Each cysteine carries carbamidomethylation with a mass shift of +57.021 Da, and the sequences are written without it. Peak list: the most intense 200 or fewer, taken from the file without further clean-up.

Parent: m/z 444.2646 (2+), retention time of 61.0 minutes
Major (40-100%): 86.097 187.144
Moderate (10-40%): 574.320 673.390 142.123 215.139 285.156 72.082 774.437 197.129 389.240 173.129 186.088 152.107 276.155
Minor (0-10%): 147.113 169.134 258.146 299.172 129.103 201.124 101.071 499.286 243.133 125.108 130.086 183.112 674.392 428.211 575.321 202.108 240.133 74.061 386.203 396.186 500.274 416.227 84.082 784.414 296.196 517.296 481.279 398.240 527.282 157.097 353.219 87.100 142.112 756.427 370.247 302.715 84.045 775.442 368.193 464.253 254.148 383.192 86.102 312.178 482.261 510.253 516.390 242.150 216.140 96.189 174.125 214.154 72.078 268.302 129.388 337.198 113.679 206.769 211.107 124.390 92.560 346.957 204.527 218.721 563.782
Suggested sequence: LTVGQLEK, confident, 99%
PTMs: none; Elemental formula: C39H70N10O13; Calculated monoisotopic mass: 886.5124 Da; Intensity explained: 82%; Precursor neutral mass: 886.515 Da; Order taken from the database: none
Fragment matches:
86.097: imm(L/I)
187.144: a2
574.320: y5
673.390: y6
215.139: b2
285.156: VGQ internal
72.082: imm(V)
774.437: y7
197.129: b2-H2O
389.240: y3
173.129: TV-CO internal
186.088: GQ internal
276.155: y2
147.113: y1
258.146: y2-H2O
299.172: GQL internal
129.103: y1-H2O
201.124: TV internal
101.071: imm(Q)
499.286: b5
243.133: LE internal
130.086: y1-NH3
183.112: TV-H2O internal
674.392: y6 isotope
428.211: GQLE internal
575.321: y5 isotope
74.061: imm(T)
386.203: TVGQ internal
500.274: y4-NH3
84.082: imm(K-NH3)
296.196: b3-H2O
517.296: y4
481.279: b5-H2O
398.240: VGQL internal
157.097: VG internal
353.219: b4-H2O
87.100: imm(L/I) isotope
756.427: y7-H2O
84.045: imm(E-H2O)
775.442: y7 isotope
482.261: b5-NH3
242.150: QL internal
216.140: b2 isotope
214.154: QL-CO internal
337.198: y6^2+

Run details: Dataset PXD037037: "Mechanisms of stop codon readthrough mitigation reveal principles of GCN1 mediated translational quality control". Species in the dataset: Caenorhabditis elegans and Homo sapiens. The digesting enzyme was trypsin. Fragmentation by HCD; spectra measured on Q Exactive HF.